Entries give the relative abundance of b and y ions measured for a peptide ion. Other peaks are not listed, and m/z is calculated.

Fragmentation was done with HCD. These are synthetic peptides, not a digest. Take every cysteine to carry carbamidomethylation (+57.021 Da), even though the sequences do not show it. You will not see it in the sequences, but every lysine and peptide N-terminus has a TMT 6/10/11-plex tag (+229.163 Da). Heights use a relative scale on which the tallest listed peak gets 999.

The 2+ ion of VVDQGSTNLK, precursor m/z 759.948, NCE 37
329.239 749 b1
376.276 589 y1
428.307 290 b2
489.360 210 y2
543.334 999 b3
603.403 180 y3
671.393 160 b4
704.450 150 y4
728.414 110 b5
791.482 110 y5
815.446 90 b6
848.504 220 y6
916.494 80 b7
976.562 320 y7
1030.537 170 b8
1091.589 200 y8
1143.621 100 b9
1190.658 270 y9

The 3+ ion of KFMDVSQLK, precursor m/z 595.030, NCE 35
294.218 50 b1^2+
367.752 90 b2^2+
376.276 250 y1
433.272 90 b3^2+
489.360 200 y2
490.786 999 b4^2+
540.320 130 b5^2+
583.836 160 b6^2+
587.428 20 b1
617.418 80 y3
647.865 160 b7^2+
704.450 180 y4
803.519 160 y5
918.546 30 y6
980.564 40 b4
1049.586 10 y7
1079.632 10 b5
1196.655 10 y8

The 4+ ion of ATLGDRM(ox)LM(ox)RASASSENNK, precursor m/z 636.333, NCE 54
301.207 829 b1
376.276 629 y1
402.255 939 b2
422.248 310 b6^2+
490.319 340 y2
515.339 420 b3
572.361 340 b4
604.362 280 y3
687.387 999 b5
733.404 130 y4
820.436 120 y5
907.468 80 y6
978.505 140 y7
1136.574 60 y9

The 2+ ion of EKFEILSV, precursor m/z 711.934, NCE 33
118.086 10 y1
205.118 120 y2
318.202 20 y3
359.213 40 b1
496.794 829 b4^2+
553.337 939 b5^2+
609.879 999 b6^2+
653.395 410 b7^2+
716.471 10 b2
992.582 40 b4
1064.655 20 y7
1105.666 40 b5
1218.750 20 b6

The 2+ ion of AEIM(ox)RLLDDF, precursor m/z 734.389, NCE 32
166.086 62 y1
281.113 47 y2
301.207 94 b1
396.140 31 y3
423.739 78 b5^2+
430.250 187 b2
480.281 47 b6^2+
536.823 62 b7^2+
543.334 172 b3
594.336 874 b8^2+
622.308 31 y5
651.850 999 b9^2+
690.369 62 b4
778.409 62 y6
925.445 31 y7
1038.529 47 y8
1167.571 47 y9

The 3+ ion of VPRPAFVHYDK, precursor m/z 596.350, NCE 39
291.700 170 b3^2+
329.239 490 b1
376.276 999 y1
396.216 280 y4^2+
449.279 210 b6^2+
491.303 529 y2
498.813 110 b7^2+
567.343 430 b8^2+
603.329 120 y8^2+
648.874 80 b9^2+
654.366 779 y3
706.388 470 b10^2+
729.906 370 y10^2+
791.425 320 y4
897.551 100 b6
996.619 140 b7

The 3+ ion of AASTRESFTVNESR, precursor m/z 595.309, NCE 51
175.119 400 y1
262.151 999 y2
301.207 789 b1
358.716 160 b5^2+
372.244 769 b2
391.194 80 y3
423.238 70 b6^2+
459.276 649 b3
466.754 280 b7^2+
505.237 310 y4
540.288 220 b8^2+
560.324 270 b4
604.305 250 y5
697.367 50 b11^2+
705.353 170 y6
852.421 80 y7
939.453 110 y8
1068.496 70 y9
1079.568 30 b8